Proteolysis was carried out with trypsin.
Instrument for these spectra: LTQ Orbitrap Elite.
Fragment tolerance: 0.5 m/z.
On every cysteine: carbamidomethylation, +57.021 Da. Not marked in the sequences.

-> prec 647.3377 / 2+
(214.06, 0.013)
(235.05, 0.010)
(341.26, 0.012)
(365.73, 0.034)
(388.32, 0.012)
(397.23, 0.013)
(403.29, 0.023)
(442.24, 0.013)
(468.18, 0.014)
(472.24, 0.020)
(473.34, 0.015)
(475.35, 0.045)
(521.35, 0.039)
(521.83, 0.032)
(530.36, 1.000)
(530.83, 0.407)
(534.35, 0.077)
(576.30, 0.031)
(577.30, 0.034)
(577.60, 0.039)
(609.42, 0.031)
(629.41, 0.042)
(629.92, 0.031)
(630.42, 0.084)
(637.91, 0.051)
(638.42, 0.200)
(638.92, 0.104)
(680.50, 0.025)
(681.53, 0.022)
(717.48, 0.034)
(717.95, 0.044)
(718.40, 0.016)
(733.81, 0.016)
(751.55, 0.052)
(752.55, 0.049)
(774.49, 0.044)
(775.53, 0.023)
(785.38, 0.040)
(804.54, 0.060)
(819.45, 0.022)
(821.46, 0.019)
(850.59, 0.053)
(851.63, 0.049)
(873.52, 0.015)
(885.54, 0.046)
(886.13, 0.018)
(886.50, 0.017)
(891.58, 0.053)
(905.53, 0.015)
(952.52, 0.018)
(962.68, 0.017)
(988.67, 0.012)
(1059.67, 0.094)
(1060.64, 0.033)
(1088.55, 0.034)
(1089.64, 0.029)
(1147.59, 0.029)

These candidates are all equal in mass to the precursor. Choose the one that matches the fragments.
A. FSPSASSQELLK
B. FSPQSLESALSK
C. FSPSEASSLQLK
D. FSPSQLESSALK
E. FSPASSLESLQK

Answer: E
Counting the matched b and y ions gives 9 for A, 6 for B, 6 for C, 5 for D and 13 for E.

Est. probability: 99%
Annotated peaks:
388.32 → y3
403.29 → b4
475.35 → y4
530.36 → y10 2+
577.30 → b6
638.42 → prec-H2O 2+
717.48 → y6
804.54 → y7
819.45 → b8
891.58 → y8
1059.67 → y10
1060.64 → y10 iso1
1147.59 → b11